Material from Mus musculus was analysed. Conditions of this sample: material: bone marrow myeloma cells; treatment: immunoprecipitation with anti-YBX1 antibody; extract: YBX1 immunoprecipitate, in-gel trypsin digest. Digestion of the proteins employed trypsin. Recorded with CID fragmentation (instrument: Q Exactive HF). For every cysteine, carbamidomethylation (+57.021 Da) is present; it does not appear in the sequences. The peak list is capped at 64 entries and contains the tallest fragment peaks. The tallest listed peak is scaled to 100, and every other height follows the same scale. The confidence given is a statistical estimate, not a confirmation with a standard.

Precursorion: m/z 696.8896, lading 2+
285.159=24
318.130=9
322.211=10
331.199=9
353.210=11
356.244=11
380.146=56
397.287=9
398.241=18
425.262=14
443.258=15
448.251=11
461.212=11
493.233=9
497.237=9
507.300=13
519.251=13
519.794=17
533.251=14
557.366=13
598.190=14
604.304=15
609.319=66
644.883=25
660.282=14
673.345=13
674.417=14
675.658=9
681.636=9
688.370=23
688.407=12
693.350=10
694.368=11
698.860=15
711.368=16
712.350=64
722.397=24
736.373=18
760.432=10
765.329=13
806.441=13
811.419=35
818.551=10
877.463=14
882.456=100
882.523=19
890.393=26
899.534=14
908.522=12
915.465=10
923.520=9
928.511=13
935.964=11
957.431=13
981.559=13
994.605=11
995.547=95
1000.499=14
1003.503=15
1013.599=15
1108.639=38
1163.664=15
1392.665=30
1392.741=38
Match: GNIILAVSDYISK (90%)
Chemical formula: C63H105N15O20
Theoretical neutral mass: 1391.7660 Da
Precursor error: -1.0 ppm
Matched intensity: 31%
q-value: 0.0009
From protein: Constitutive coactivator of peroxisome proliferator-activated receptor gamma (Fam120b, Q6RI63)
Residues: 261-273
Protein's organism: Mus musculus
Neutral mass: 1391.765 Da
Ions assigned:
y6	712.350
y7	811.419
y8	882.456
y9	995.547
y10	1108.639
b3	285.159
b4	398.241
parent-NH3(2+)	688.370